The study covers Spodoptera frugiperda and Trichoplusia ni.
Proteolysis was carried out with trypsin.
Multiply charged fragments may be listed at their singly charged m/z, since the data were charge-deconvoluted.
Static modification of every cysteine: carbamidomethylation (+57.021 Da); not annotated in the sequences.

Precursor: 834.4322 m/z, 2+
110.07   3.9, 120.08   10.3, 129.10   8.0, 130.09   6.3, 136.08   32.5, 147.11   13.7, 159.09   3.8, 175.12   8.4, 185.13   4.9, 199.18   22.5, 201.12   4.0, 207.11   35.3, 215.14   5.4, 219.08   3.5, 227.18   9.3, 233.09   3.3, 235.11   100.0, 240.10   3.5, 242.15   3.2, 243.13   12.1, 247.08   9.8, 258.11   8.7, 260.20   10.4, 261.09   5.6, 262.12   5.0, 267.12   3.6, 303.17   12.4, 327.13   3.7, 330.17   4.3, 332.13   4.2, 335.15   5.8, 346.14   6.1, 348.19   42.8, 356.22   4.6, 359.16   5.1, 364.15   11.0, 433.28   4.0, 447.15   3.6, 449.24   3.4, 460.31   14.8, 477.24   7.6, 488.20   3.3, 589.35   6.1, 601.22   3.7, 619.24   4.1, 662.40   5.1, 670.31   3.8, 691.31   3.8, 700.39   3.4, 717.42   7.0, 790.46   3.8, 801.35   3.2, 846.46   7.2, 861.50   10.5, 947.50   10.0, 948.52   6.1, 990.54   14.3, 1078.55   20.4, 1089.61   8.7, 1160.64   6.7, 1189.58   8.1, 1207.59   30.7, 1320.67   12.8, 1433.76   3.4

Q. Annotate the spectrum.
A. 147.11 (y1+), 260.20 (y2+), 460.31 (y4+), 589.35 (y5+), 717.42 (y6+), 846.46 (y7+), 947.50 (y8+), 1078.55 (y9+), 1207.59 (y10+), 1320.67 (y11+), 1433.76 (y12+), 235.11 (b2+), 348.19 (b3+), 129.10 (y1-H2O+), 130.09 (y1-NH3+), 700.39 (y6-NH3+), 1189.58 (y10-H2O+), 207.11 (a2+), 185.13 (int AL), 199.18 (int LI-CO), 201.12 (int SI), 215.14 (int IE-CO), 227.18 (int LI), 233.09 (int MT), 240.10 (int EQ-H2O), 243.13 (int IE), 258.11 (int EQ), 261.09 (int EM), 330.17 (int ESI), 356.22 (int LIE), 359.16 (int TEQ), 488.20 (int TEQE), 136.08 (Y immonium)

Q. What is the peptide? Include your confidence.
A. {"YALIEMTEQESIIK": "near certain, 99%"}

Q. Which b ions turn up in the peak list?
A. b2 and b3.

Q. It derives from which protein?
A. Probable splicing factor, arginine/serine-rich 7 isoform X1 (LOC118266089, A0A2H1VGH1, Spodoptera frugiperda), residues 211 to 224.

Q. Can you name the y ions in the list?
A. y1, y2, y4, y5, y6, y7, y8, y9, y10, y11 and y12.